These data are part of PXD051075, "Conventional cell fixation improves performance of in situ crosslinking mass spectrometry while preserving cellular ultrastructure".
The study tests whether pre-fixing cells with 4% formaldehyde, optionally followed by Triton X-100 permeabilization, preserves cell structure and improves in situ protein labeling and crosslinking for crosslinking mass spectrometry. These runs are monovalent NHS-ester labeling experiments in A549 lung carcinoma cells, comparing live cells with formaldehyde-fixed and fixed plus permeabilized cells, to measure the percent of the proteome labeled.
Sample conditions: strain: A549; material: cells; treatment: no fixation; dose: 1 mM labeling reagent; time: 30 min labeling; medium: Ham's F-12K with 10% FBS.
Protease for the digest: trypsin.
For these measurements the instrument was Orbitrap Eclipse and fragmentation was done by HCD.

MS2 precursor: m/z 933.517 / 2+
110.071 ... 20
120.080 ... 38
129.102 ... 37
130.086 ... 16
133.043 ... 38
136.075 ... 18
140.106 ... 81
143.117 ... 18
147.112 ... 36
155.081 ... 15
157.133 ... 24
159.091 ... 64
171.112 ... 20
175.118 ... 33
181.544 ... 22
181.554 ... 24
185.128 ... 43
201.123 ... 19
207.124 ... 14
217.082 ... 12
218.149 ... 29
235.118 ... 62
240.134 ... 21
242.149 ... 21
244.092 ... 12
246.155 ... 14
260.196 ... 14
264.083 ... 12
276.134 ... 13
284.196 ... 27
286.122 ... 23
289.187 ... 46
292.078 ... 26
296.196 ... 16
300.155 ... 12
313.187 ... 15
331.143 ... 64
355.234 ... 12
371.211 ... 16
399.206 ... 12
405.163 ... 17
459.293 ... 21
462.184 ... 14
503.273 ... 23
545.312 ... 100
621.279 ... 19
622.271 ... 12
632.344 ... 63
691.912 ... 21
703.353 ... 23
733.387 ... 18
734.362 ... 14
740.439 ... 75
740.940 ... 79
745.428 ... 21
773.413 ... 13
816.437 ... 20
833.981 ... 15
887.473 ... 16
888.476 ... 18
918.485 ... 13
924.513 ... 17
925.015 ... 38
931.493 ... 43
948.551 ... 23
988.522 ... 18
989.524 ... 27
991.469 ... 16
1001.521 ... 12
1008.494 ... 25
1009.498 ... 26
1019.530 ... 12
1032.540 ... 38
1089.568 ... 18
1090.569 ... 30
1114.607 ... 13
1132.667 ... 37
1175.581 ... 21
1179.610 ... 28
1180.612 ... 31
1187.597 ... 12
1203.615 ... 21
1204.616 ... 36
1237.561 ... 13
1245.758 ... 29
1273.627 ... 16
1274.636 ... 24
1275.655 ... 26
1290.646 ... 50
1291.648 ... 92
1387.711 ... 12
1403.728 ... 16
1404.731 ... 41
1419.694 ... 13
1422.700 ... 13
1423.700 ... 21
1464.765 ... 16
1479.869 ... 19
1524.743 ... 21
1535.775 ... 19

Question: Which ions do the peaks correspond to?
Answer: 110.07 [immonium H], 120.08 [immonium F], 129.10 [y1-H2O], 130.09 [y1-NH3], 147.11 [y1], 159.09 [immonium W], 201.12 [y2-NH3], 218.15 [y2], 242.15 [internal GIA], 289.19 [y3], 313.19 [internal GIAA], 459.29 [y5], 621.28 [b5], 691.91 [y12++], 734.36 [b6], 740.44 [y13++], 740.94 [y13++ M+1], 816.44 [b14-NH3++], 918.49 [b7], 924.51 [precursor-H2O++], 948.55 [y9], 1001.52 [b8-H2O], 1019.53 [b8], 1114.61 [b9-H2O], 1132.67 [y10], 1245.76 [y11], 1464.77 [b12], 1479.87 [y13]

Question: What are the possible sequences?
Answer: EAWPHIK(prop)TIFQGIAAK
Conf.: 90%

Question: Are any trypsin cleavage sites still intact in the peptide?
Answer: None present.

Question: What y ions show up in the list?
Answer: y1, y2, y3, y5, y9, y10, y11, y12 and y13.

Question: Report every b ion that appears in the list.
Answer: b5, b6, b7, b8 and b12.